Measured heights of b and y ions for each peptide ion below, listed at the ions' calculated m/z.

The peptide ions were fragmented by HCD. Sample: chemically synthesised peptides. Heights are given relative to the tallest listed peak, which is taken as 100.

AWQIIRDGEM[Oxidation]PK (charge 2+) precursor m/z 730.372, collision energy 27
147.113	14	y1
244.166	100	y2
258.124	24	b2
386.182	32	b3
391.201	21	y3
499.266	16	b4
535.275	6	b9 2+
537.784	7	y9 2+
577.265	33	y5
601.814	34	y10 2+
657.319	10	b11 2+
692.292	11	y6
694.853	19	y11 2+
768.452	15	b6
848.393	13	y7
883.478	38	b7
961.477	25	y8
1069.542	43	b9
1074.561	20	y9
1202.620	12	y10
1216.578	88	b10

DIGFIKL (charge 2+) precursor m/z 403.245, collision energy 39
132.102	6	y1
229.118	16	b2
260.197	100	y2
286.140	10	b3
373.281	12	y3
433.208	1	b4
520.349	3	y4
577.371	12	y5

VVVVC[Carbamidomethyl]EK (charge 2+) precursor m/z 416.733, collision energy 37
147.113	23	y1
199.144	61	b2
276.155	26	y2
298.213	4	b3
436.186	100	y3
535.254	36	y4
634.323	28	y5
733.391	5	y6

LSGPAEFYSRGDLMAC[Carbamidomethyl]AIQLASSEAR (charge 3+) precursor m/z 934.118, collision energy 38
175.119	100	y1
201.123	21	b2
246.156	37	y2
258.145	8	b3
462.231	24	y4
549.263	51	y5
555.277	9	b6
620.300	96	y6
640.799	14	b12 2+
733.384	76	y7
861.442	71	y8
968.472	10	y18 2+
974.527	40	y9
1045.564	28	y10
1123.538	12	y20 2+
1205.594	25	y11
1276.631	18	y12
1280.591	23	b12
1300.615	8	y24 2+

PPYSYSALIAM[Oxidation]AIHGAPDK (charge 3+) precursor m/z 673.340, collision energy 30
147.113	45	y1
195.113	2	b2
262.140	4	y2
312.659	24	y6 2+
358.176	16	b3
359.193	62	y3
369.201	5	y7 2+
404.719	6	y8 2+
430.230	17	y4
445.208	11	b4
478.237	5	y9 2+
487.251	44	y5
513.755	26	y10 2+
570.298	13	y11 2+
608.271	4	b5
624.310	68	y6
695.304	10	b6
705.874	4	y14 2+
737.394	26	y7
766.341	55	b7
794.895	14	b15 2+
808.431	33	y8
830.414	19	b16 2+
830.922	38	y16 2+
879.425	100	b8
936.453	15	b18 2+
955.467	25	y9
960.980	11	y18 2+
992.509	27	b9
1026.504	39	y10
1063.546	22	b10
1139.588	9	y11
1281.618	3	b12
1394.702	4	b13

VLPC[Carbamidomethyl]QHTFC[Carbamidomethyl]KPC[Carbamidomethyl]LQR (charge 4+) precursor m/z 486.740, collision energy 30
175.119	16	y1
213.160	23	b2
303.178	5	y2
337.176	20	y5 2+
401.224	5	y6 2+
481.239	29	y7 2+
545.583	16	y12 3+
572.257	19	b9 2+
577.934	100	y13 3+
605.297	5	y9 2+
673.345	74	y5
673.826	24	y10 2+
737.856	16	y11 2+
817.871	14	y12 2+
961.471	6	y7

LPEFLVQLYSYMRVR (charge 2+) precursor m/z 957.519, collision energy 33
175.119	100	y1
211.144	17	b2
340.187	30	b3
487.255	91	b4
600.339	38	b5
657.853	17	y10 2+
699.408	31	b6
714.395	23	y11 2+
787.929	89	y12 2+
811.424	25	y6
827.466	17	b7
852.451	20	y13 2+
900.977	100	y14 2+
974.488	31	y7
1087.572	30	y8
1215.630	49	y9
1314.699	40	y10
1427.783	15	y11

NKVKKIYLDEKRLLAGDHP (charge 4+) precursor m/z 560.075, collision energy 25
116.071	45	y1
243.145	8	b2
253.130	5	y2
299.705	7	b5 2+
342.214	8	b3
356.247	8	b6 2+
437.779	8	b7 2+
494.321	9	b8 2+
503.793	19	y9 2+
509.604	4	y13 3+
547.298	12	y14 3+
551.835	13	b9 2+
568.315	10	y10 2+
589.997	6	y15 3+
598.404	4	b5
616.356	19	b10 2+
625.828	19	y11 2+
632.695	13	y16 3+
662.390	18	b17 3+
665.718	50	y17 3+
682.370	15	y12 2+
708.076	88	b18 3+
708.416	100	y18 3+
763.902	18	y13 2+
820.444	8	y14 2+
993.081	6	b17 2+

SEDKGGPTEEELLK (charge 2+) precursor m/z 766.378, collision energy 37
147.113	62	y1
217.082	40	b2
260.197	50	y2
332.109	21	b3
373.281	24	y3
451.199	4	b9 2+
460.204	7	b4
502.324	23	y4
515.720	8	b10 2+
517.225	19	b5
574.247	17	b6
580.241	8	b11 2+
600.827	23	y11 2+
631.366	15	y5
658.341	16	y12 2+
760.409	11	y6
772.347	9	b8
861.456	3	y7
901.390	16	b9
958.509	36	y8
1015.531	36	y9
1030.432	16	b10
1072.552	100	y10
1159.475	32	b11
1200.647	4	y11
1272.559	14	b12
1315.674	10	y12

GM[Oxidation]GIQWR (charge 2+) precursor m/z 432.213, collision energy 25
175.119	6	y1
205.064	16	b2
262.086	7	b3
361.198	10	y2
375.170	3	b4
403.703	5	y6 2+
489.257	22	y3
602.341	8	y4
659.362	100	y5

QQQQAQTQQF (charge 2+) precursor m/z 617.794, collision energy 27
166.086	40	y1
257.124	53	b2
294.145	100	y2
385.183	34	b3
513.242	36	b4
584.279	51	b5
712.337	57	b6
813.385	32	b7
941.444	27	b8

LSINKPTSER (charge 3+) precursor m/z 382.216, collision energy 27
175.119	5	y1
196.100	1	y3 2+
201.123	17	b2
295.151	4	y5 2+
304.162	1	y2
327.203	1	b6 2+
359.198	8	y6 2+
391.194	3	y3
416.220	19	y7 2+
472.762	12	y8 2+
492.241	5	y4
516.278	51	y9 2+
589.294	100	y5
717.389	10	y6
831.432	15	y7